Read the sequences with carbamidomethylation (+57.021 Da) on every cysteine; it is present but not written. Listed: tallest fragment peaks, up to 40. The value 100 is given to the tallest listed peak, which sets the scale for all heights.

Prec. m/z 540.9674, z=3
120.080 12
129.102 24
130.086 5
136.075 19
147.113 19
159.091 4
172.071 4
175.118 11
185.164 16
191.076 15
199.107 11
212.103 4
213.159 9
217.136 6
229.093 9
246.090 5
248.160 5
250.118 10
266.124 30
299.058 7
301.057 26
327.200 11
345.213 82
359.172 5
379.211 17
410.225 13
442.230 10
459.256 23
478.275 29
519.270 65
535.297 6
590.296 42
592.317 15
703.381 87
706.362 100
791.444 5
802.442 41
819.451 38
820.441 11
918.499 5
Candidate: HQLVGGNLVIMNPTK (high, 99%)
Mods: none | Calculated mass: 1619.8817 Da | Cleavages seen: 13 of 14 | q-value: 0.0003 | Precursor neutral mass: 1619.880 Da | Order not shown by the fragments: H1-Q2
Explained peaks: 129.102 [y1-H2O], 130.086 [y1-NH3], 147.113 [y1], 172.071 [GN internal], 185.164 [LV-CO internal], 199.107 [PT internal], 212.103 [NP internal], 213.159 [LV internal], 229.093 [GGN internal], 246.090 [MN internal], 248.160 [y2], 266.124 [b2], 327.200 [y3-H2O], 345.213 [y3], 359.172 [IMN internal], 379.211 [b3], 410.225 [b8²⁺], 442.230 [y4-NH3], 459.256 [y4], 478.275 [b4], 535.297 [b5], 590.296 [y5], 592.317 [b6], 703.381 [y6], 706.362 [b7], 802.442 [y7], 819.451 [b8]

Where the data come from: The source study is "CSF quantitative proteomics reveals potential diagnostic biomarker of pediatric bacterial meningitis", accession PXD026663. The analysed material came from Homo sapiens. Sample details: material: cerebrospinal fluid. Protease used: trypsin. For these measurements the instrument was Q Exactive. Charge deconvolution was applied to those fragments whose charge was readable.